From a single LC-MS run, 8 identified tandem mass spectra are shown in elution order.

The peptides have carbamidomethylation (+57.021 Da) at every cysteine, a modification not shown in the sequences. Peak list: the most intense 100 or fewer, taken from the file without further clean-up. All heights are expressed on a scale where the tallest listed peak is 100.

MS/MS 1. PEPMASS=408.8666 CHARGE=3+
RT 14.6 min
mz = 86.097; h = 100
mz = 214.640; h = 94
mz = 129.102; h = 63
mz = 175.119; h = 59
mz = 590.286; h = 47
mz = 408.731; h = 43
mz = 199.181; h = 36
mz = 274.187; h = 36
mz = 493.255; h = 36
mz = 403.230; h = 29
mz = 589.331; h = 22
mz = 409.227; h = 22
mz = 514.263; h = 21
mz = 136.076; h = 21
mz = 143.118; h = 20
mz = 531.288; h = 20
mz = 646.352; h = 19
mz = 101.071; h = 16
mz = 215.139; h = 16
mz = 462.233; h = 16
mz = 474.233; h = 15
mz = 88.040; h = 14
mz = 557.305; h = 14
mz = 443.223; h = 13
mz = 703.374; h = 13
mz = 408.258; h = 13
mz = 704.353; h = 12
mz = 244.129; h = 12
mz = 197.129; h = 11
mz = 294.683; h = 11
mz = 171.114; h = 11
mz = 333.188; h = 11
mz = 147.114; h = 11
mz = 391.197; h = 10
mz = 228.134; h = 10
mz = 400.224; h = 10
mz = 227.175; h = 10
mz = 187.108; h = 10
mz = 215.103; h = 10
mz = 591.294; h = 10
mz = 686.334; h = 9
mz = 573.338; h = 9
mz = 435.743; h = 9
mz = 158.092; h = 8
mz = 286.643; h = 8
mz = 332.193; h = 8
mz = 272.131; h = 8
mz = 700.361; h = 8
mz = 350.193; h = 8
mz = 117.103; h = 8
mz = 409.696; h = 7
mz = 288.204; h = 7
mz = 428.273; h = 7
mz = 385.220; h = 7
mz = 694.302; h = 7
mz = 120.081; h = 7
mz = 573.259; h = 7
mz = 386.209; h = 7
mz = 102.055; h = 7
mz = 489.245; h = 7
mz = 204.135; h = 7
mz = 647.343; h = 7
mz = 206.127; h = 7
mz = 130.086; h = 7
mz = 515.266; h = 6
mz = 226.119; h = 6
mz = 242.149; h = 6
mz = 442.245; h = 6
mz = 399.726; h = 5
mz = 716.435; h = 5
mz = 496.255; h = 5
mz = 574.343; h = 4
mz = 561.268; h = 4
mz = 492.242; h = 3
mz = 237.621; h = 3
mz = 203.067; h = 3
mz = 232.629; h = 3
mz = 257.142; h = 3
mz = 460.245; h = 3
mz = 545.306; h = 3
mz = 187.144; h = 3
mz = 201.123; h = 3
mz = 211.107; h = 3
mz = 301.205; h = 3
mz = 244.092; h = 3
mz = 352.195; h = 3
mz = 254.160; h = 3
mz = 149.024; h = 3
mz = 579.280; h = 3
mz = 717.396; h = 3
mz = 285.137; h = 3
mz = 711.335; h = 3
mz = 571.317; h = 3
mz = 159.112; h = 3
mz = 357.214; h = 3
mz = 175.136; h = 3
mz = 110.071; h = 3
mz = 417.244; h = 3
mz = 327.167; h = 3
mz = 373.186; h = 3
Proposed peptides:
- KDFTSDQEVR, confident
Error: -0.2 ppm | Protein: Oxidoreductase,beta-subunit (FRAAL1050, Q0RRV0) | Taxon: Frankia alni | Order not fixed by the main ion series: K1-D2
Fragment annotation:
88.040,imm. D
101.071,imm. Q
102.055,imm. E
120.081,imm. F
158.092,y(1)-NH3
175.119,y(1)
226.119,b(2)-H2O
237.621,b(4)-H2O++
244.129,b(2)
257.142,y(4)-H2O++
274.187,y(2)
373.186,b(3)-H2O
385.220,y(3)-H2O
386.209,y(3)-NH3
391.197,b(3)
403.230,y(3)
474.233,b(4)-H2O
492.242,b(4)
514.263,y(4)-NH3
515.266,y(4)-NH3 13C
531.288,y(4)
561.268,b(5)-H2O
579.280,b(5)
694.302,b(6)

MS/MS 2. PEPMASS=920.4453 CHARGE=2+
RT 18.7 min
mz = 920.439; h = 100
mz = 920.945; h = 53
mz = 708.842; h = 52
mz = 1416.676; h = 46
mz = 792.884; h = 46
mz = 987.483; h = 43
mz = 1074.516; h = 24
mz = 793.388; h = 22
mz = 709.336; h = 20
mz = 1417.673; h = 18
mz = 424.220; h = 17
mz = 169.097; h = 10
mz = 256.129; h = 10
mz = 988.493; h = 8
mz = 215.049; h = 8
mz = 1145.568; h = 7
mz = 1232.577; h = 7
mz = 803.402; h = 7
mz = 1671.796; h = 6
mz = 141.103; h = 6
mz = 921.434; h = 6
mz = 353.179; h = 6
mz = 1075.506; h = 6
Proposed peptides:
- APSPAPSSASPSPSSSGAAAR, probable
Error: +0.1 ppm | Protein: PemK-like protein (FRAAL0833, Q0RSG1) | Taxon: Frankia alni | Order not fixed by the main ion series: A1-P2, P6-S7, P11-S12, P13-R21
Fragment annotation:
141.103,a(2)
169.097,b(2)
256.129,b(3)
353.179,b(4)
424.220,b(5)
708.842,y(16)++
792.884,y(18)++
793.388,y(18)++ 13C
803.402,y(9)
987.483,y(11)
988.493,y(11) 13C
1074.516,y(12)
1145.568,y(13)
1232.577,y(14)
1416.676,y(16)
1417.673,y(16) 13C
1671.796,y(19)

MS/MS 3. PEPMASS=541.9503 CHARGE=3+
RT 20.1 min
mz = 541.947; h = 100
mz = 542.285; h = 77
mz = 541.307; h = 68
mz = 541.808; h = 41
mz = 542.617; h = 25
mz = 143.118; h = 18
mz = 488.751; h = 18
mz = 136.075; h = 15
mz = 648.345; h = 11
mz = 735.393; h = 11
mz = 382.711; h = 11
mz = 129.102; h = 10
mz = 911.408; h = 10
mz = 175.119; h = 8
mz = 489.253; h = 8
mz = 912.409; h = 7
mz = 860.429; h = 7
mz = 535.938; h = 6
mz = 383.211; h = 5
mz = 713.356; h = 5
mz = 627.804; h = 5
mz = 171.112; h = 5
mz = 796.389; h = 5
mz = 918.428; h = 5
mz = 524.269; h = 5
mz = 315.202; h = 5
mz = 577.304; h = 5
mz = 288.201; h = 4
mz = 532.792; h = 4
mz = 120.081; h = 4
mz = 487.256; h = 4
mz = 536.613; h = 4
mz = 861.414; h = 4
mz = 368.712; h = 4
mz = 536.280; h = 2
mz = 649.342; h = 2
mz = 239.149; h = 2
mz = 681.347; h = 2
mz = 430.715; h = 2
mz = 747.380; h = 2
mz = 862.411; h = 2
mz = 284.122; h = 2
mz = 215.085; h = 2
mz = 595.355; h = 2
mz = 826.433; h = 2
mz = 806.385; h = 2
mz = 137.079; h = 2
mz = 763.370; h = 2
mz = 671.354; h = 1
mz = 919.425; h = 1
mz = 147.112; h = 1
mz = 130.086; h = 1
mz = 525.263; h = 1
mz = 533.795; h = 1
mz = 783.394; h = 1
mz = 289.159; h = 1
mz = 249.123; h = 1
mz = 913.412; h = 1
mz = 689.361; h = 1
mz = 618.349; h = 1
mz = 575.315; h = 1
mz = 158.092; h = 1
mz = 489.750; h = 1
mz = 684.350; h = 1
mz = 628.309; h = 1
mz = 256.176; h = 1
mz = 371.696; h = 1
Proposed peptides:
- RRPAPGEPDAPFGTR, probable
Error: +0.8 ppm | Protein: Aspartyl/glutamyl-tRNA(Asn/Gln) amidotransferase subunit B (gatB, Q0RDI4) | Taxon: Frankia alni | Order not fixed by the main ion series: R1-E7, P11-T14
Fragment annotation:
120.081,imm. F
158.092,y(1)-NH3
175.119,y(1)
284.122,PGE internal
289.159,y(5)++
382.711,b(7)++
383.211,b(7)++ 13C
430.715,y(8)++
488.751,b(9)++
489.253,b(9)++ 13C
489.750,b(9)++ 13C2
524.269,b(10)++
535.938,prec-H2O+++
536.280,prec-NH3+++
536.613,prec-NH3+++ 13C
541.947,prec+++
542.285,prec+++ 13C
542.617,prec+++ 13C2
577.304,y(5)
618.349,b(6)-NH3
648.345,y(6)
649.342,y(6) 13C
747.380,b(7)-NH3
763.370,y(7)
860.429,y(8)

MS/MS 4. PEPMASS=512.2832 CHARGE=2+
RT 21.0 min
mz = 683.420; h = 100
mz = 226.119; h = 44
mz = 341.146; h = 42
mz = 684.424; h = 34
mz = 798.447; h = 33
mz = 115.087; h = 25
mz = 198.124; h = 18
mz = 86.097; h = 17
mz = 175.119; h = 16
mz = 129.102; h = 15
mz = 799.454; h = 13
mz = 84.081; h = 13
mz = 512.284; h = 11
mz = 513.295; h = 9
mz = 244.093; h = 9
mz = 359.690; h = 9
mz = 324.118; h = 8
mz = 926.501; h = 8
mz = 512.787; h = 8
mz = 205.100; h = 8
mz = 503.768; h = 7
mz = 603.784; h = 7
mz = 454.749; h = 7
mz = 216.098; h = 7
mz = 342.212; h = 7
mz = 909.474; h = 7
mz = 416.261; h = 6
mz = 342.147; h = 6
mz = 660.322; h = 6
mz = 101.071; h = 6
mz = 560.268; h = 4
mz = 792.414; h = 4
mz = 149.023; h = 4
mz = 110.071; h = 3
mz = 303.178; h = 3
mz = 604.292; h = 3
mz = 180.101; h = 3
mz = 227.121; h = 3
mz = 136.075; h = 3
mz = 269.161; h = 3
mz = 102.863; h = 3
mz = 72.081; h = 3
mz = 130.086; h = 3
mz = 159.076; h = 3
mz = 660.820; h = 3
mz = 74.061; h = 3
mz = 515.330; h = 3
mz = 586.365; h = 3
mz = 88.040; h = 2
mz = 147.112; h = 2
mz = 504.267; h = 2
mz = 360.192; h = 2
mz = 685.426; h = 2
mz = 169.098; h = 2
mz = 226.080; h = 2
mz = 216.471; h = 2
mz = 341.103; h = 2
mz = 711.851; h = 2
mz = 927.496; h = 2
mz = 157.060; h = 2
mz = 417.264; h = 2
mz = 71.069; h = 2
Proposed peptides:
- PQDPAVIQR, confident
Error: +0.9 ppm | Protein: DUF3618 domain-containing protein (FRAAL1529, Q0RQI9) | Taxon: Frankia alni | Order not fixed by the main ion series: none
Fragment annotation:
72.081,imm. V
86.097,imm. L/I
88.040,imm. D
101.071,imm. Q
169.098,PA internal
175.119,y(1)
198.124,a(2)
216.098,QD-CO internal
226.119,b(2)
227.121,b(2) 13C
244.093,QD internal
303.178,y(2)
324.118,b(3)-NH3
341.146,b(3)
342.147,b(3) 13C
342.212,y(6)++
416.261,y(3)
417.264,y(3) 13C
454.749,y(8)-H2O++
503.768,prec-NH3++
504.267,prec-NH3++ 13C
512.284,prec++
512.787,prec++ 13C
515.330,y(4)
586.365,y(5)
683.420,y(6)
684.424,y(6) 13C
685.426,y(6) 13C2
798.447,y(7)
799.454,y(7) 13C
909.474,y(8)-NH3
926.501,y(8)

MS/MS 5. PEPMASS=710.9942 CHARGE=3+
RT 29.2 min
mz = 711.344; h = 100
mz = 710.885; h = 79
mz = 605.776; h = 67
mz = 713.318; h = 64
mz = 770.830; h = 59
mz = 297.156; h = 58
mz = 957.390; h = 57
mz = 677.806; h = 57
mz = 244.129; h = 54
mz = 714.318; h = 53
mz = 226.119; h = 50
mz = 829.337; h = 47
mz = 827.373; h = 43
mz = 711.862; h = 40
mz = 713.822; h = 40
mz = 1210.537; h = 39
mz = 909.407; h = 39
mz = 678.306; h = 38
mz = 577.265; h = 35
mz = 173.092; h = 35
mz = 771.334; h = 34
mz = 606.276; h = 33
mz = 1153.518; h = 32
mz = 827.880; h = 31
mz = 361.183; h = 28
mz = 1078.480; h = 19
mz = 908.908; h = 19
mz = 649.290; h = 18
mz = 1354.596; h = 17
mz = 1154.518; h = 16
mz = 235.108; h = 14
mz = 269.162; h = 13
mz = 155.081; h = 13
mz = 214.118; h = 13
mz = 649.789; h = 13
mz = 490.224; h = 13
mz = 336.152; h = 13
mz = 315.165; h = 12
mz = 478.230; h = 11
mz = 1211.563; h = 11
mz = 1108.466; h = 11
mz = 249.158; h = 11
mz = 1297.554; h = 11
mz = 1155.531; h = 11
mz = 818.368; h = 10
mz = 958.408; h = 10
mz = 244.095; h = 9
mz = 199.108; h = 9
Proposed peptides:
- AATAYLDAGSGPVQDSHEGER, confident
Error: -0.3 ppm | Protein: Oxidoreductase (FRAAL6601, Q0RBG2) | Taxon: Frankia alni | Order not fixed by the main ion series: A1-T3, P12-V13, D15-H17, G19-R21
Fragment annotation:
155.081,GP internal
173.092,AT internal
226.119,b(3)-H2O
235.108,AY internal
244.129,b(3)
297.156,b(4)-H2O
315.165,b(4)
336.152,TAY internal
361.183,y(3)
478.230,b(5)
490.224,y(4)
577.265,y(10)++
605.776,y(11)++
606.276,y(11)++ 13C
649.290,y(12)++
649.789,y(12)++ 13C
677.806,y(13)++
678.306,y(13)++ 13C
713.318,y(14)++
713.822,y(14)++ 13C
714.318,y(14)++ 13C2
770.830,y(15)++
771.334,y(15)++ 13C
818.368,y(16)-H2O++
827.373,y(16)++
827.880,y(16)++ 13C
829.337,y(7)
908.908,y(17)++
909.407,y(17)++ 13C
957.390,y(8)
1153.518,y(10)
1154.518,y(10) 13C
1155.531,y(10) 13C2
1210.537,y(11)
1354.596,y(13)

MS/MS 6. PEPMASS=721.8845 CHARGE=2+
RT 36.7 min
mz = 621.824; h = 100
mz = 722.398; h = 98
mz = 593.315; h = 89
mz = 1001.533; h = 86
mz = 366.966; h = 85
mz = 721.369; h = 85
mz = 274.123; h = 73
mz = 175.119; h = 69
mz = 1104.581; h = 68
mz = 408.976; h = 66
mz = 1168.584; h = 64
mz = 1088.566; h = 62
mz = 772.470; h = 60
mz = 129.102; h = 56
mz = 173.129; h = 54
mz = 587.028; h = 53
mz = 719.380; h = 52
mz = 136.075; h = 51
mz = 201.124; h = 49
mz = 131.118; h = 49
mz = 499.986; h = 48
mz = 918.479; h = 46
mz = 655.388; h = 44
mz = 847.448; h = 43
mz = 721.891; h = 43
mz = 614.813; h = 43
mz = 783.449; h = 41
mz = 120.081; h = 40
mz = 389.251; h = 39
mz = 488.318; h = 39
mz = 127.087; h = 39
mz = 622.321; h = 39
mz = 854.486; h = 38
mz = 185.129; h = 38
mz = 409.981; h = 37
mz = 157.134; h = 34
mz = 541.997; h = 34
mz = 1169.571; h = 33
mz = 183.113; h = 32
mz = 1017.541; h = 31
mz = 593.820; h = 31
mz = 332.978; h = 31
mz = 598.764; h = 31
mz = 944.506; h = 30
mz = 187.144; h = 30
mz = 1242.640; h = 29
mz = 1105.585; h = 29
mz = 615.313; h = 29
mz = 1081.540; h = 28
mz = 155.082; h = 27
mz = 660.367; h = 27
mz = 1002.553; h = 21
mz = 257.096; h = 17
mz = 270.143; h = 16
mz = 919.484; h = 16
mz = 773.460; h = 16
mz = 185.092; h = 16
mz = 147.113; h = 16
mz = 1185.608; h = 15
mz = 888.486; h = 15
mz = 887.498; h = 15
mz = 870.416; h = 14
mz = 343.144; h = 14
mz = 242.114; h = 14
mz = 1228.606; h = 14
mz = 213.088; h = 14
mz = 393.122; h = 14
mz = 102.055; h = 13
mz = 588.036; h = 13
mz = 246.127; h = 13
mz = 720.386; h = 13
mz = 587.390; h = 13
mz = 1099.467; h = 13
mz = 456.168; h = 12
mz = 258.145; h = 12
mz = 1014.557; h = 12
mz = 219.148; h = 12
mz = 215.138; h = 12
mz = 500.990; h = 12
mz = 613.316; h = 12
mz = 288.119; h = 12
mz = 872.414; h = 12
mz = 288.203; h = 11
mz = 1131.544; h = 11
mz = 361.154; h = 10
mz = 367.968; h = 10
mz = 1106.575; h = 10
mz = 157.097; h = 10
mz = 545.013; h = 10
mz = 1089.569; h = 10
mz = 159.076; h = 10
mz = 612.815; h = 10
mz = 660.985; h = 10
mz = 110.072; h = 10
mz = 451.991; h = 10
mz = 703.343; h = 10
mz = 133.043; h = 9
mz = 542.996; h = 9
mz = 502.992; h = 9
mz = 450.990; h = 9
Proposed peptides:
- SLGPSGGDGQVVTIR, confident
Error: +1.3 ppm | Protein: HTH cro/C1-type domain-containing protein (FRAAL5735, Q0RDU9) | Taxon: Frankia alni | Order not fixed by the main ion series: S1-L2, G9-Q10
Fragment annotation:
173.129,a(2)
175.119,y(1)
183.113,b(2)-H2O
201.124,b(2)
242.114,GPS internal
258.145,b(3)
288.203,y(2)
389.251,y(3)
488.318,y(4)
587.390,y(5)
593.315,y(12)++
593.820,y(12)++ 13C
612.815,y(13)-H2O++
613.316,y(13)-NH3++
621.824,y(13)++
622.321,y(13)++ 13C
772.470,y(7)
887.498,y(8)
944.506,y(9)
1001.533,y(10)
1088.566,y(11)
1089.569,y(11) 13C
1168.584,y(12)-NH3
1185.608,y(12)
1242.640,y(13)

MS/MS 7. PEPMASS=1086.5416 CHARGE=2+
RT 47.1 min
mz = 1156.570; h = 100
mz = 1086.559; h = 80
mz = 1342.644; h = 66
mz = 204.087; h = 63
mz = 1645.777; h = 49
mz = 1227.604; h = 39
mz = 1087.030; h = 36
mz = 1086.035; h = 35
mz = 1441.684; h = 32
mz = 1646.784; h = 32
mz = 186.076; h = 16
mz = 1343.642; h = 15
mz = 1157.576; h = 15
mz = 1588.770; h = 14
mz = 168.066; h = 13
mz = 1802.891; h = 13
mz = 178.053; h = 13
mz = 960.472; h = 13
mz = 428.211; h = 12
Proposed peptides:
- AAEVGVGFVDAPVSGGQAGAEAGR, probable
Error: +3.7 ppm | Protein: 3-hydroxyisobutyrate dehydrogenase (mmsB, Q0RCX7) | Taxon: Frankia alni | Order not fixed by the main ion series: A1-G5, P12-R24
Fragment annotation:
428.211,b(5)
1156.570,y(13)
1157.576,y(13) 13C
1227.604,y(14)
1342.644,y(15)
1343.642,y(15) 13C
1441.684,y(16)
1588.770,y(17)
1645.777,y(18)
1646.784,y(18) 13C

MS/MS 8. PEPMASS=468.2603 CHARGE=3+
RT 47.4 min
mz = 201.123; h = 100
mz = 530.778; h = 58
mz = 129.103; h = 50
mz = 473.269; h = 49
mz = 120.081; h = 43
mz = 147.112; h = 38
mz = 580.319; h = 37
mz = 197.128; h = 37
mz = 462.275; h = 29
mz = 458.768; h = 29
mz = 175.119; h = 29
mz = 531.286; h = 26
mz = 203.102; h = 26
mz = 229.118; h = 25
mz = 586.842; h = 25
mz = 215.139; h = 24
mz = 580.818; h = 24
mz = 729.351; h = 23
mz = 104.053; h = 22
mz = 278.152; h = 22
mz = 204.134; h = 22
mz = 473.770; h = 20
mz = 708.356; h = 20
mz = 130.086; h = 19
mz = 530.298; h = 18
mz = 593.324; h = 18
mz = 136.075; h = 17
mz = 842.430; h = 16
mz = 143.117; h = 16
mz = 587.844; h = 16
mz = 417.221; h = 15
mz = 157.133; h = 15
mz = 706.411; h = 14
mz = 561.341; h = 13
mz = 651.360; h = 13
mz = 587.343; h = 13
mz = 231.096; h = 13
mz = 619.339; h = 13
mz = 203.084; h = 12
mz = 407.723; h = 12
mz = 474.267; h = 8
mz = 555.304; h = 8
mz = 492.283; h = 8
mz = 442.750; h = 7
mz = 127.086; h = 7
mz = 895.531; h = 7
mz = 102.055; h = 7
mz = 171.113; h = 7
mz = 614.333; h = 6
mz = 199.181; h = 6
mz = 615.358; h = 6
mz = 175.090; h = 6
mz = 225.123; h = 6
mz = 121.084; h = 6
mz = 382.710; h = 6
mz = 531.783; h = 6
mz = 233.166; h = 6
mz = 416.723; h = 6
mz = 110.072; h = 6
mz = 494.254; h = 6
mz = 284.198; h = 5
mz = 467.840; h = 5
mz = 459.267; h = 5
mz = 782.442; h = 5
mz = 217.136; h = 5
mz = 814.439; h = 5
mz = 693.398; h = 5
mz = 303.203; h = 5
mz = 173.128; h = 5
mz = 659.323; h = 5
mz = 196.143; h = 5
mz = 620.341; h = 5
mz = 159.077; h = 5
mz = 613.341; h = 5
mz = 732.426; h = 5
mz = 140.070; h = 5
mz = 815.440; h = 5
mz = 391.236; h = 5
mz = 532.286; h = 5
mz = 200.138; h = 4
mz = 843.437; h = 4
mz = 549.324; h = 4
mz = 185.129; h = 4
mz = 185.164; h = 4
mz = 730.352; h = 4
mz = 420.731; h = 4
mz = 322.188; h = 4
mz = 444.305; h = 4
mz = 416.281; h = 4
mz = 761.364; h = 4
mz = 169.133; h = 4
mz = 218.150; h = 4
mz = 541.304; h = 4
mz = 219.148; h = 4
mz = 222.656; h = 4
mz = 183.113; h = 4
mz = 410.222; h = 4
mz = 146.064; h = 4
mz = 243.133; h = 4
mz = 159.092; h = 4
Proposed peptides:
- TELRDNLVALMK, confident
Error: -4.2 ppm | Protein: Magnesium chelatase (FRAAL6214, Q0RCI7) | Taxon: Frankia alni | Order not fixed by the main ion series: R4-N6
Fragment annotation:
102.055,imm. E
104.053,imm. M
129.103,y(1)-H2O
130.086,y(1)-NH3
147.112,y(1)
203.102,a(2)
231.096,b(2)
278.152,y(2)
284.198,LVA internal
391.236,y(3)
462.275,y(4)
530.298,y(9)++
561.341,y(5)
586.842,y(10)++
587.343,y(10)++ 13C
587.844,y(10)++ 13C2
651.360,y(11)++
729.351,b(6)
730.352,b(6) 13C
814.439,a(7)
815.440,a(7) 13C
842.430,b(7)
843.437,b(7) 13C

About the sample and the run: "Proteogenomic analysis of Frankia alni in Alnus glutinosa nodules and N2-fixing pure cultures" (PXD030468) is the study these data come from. The sample comes from Frankia alni. Proteogenomic comparison of the nitrogen-fixing actinobacterium Frankia alni in symbiosis (Alnus glutinosa root nodules, 21 days after inoculation) with nitrogen-replete pure cultures grown on propionate and ammonium. Proteins were quantified by spectral counting to find those more or less abundant in nodules. Pellets lysed in LDS buffer with bead-beating, short SDS-PAGE, single-band in-gel reduction, iodoacetamide alkylation and trypsin digestion. NanoLC C18 60 min gradient on a Q Exactive HF, Top20 data-dependent acquisition, spectral counting. Conditions of this sample: strain: ACN14a. Protease used: trypsin. Tandem mass spectra were obtained on Q Exactive HF.